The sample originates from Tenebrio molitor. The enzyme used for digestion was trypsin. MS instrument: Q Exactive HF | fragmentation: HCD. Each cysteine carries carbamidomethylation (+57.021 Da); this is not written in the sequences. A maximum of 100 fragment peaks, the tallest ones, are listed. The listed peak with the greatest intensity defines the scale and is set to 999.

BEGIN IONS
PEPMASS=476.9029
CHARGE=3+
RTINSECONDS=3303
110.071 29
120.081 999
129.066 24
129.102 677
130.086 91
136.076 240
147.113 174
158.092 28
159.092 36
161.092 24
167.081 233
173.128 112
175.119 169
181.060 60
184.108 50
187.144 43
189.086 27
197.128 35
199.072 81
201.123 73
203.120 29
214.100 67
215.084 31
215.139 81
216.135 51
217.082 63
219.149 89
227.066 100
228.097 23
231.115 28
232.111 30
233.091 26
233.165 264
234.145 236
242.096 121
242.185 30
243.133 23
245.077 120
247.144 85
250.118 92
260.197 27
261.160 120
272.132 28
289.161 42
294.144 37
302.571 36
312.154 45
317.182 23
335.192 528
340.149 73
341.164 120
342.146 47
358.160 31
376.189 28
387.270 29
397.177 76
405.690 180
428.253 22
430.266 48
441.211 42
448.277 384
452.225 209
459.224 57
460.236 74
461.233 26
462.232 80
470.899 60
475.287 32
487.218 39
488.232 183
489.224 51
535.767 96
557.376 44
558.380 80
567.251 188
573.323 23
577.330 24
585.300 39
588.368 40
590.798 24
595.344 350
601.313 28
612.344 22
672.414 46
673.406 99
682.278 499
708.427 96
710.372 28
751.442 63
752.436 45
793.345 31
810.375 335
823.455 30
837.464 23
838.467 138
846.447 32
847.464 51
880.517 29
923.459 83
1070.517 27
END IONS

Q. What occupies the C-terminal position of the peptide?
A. It is arginine (R).

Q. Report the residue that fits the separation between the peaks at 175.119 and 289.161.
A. That is a gap of 114.042, so it matches asparagine (N) (residue mass 114.043).

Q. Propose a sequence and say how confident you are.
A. QMVFIKDDYNR 99%

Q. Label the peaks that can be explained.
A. imm. F (120.081), imm. Y (136.076), y_1-NH3 (158.092), y_1 (175.119), a_2 (232.111), b_2-H2O (242.096), y_2-NH3 (272.132), y_2 (289.161), b_3-H2O (341.164), b_3-NH3 (342.146), y_6-NH3++ (397.177), y_6++ (405.690), y_3 (452.225), y_7++ (462.232), precursor-H2O+++ (470.899), b_4-H2O (488.232), y_8++ (535.767), y_4 (567.251), y_9++ (585.300), b_5-H2O (601.313), y_5 (682.278), y_6-NH3 (793.345), y_6 (810.375), y_7 (923.459), y_8 (1070.517)

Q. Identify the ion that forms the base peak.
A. m/z 120.081 is assigned as imm. F, that is, the immonium ion of phenylalanine.

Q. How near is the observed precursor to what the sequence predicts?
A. The m/z should be 476.9029 in theory, so the error is +0.1 ppm.

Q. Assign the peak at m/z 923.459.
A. m/z 923.459 corresponds to y_7, i.e. the last 7 residues (IKDDYNR), charge 1+.

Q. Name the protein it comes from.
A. Vitellogenin domain-containing protein (GEV33_012923, A0A8J6H863), residues 2325 to 2335; it is shared, with other genes numbering 1.